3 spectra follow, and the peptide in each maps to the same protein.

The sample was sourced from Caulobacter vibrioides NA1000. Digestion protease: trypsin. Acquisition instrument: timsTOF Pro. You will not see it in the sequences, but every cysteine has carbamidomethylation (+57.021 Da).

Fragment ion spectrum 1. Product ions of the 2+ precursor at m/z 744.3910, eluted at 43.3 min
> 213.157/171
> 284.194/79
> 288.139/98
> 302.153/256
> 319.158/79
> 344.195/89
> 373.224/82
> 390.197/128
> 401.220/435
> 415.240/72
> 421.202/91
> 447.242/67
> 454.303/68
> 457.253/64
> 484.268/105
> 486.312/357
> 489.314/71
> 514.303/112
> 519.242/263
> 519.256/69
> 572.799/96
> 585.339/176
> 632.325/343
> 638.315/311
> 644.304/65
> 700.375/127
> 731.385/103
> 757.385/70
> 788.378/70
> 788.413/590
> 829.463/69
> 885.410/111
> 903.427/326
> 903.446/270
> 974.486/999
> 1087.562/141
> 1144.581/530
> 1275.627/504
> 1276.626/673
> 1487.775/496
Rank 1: LVMGIADGVLEADGK (prob. 99%)
Annotation: 213.16 b2, 288.14 internal VMG, 302.15 internal MGI, 319.16 y3, 344.20 b3, 373.22 a4, 390.20 y4, 401.22 b4, 486.31 a5, 514.30 b5, 519.24 y5, 572.80 y12 2+, 585.34 b6, 632.33 y6, 638.32 y13 2+, 700.38 b7, 731.39 y7, 757.39 b8, 788.41 y8, 903.45 y9, 974.49 y10, 1087.56 y11, 1144.58 y12, 1275.63 y13, 1276.63 y13 iso1, 1487.78 precursor

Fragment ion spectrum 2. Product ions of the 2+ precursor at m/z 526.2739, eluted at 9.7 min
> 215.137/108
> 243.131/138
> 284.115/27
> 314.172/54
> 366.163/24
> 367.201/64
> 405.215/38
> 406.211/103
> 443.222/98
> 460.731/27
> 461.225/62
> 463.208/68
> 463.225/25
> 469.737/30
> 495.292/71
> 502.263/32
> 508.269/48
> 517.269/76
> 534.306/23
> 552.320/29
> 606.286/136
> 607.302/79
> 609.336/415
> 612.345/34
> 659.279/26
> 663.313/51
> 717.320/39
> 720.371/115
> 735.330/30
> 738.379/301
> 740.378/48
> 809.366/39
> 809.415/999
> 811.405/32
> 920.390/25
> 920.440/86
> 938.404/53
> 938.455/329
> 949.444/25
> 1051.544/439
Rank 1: IEAEGGKYGK (prob. 99%)
Annotation: 215.14 a2, 243.13 b2, 314.17 b3, 367.20 y3, 405.22 y8 2+, 406.21 internal GGKY, 443.22 b4, 460.73 y9-H2O 2+, 461.23 y9-NH3 2+, 469.74 y9 2+, 495.29 y4, 517.27 precursor-H2O 2+, 552.32 y5, 609.34 y6, 720.37 y7-H2O, 738.38 y7, 809.42 y8, 920.44 y9-H2O, 938.46 y9, 1051.54 precursor

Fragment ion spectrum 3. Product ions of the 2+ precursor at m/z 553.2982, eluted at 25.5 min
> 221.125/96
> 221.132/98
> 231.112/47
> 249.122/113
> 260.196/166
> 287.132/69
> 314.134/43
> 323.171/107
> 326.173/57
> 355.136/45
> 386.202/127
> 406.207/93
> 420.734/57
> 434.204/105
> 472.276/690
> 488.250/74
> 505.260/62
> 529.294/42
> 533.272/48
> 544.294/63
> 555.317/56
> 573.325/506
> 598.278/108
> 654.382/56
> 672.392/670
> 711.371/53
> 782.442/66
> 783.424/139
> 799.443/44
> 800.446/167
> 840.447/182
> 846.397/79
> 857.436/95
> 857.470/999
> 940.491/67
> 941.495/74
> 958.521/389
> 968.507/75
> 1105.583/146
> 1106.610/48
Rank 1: FTGQVTPDIK (prob. 99%)
Annotation: 221.13 a2, 231.11 b2-H2O, 249.12 b2, 260.20 y2, 287.13 internal TGQ, 314.13 internal TPD, 326.17 internal PDI, 386.20 internal TGQV, 406.21 a4, 434.20 b4, 472.28 y4, 533.27 b5, 544.29 precursor-H2O 2+, 555.32 y5-H2O, 573.33 y5, 654.38 y6-H2O, 672.39 y6, 782.44 y7-H2O, 783.42 y7-NH3, 800.45 y7, 840.45 y8-NH3, 846.40 b8, 857.47 y8, 941.50 y9-NH3, 958.52 y9, 1105.58 precursor

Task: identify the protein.
3-hydroxydecanoyl-[acyl-carrier-protein] dehydratase (fabA, B8GVZ8).

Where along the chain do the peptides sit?
IEAEGGKYGK (41-50), FTGQVTPDIK (112-121), LVMGIADGVLEADGK (137-151).

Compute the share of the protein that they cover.
Residue count: 35 covered of 170 total (21%).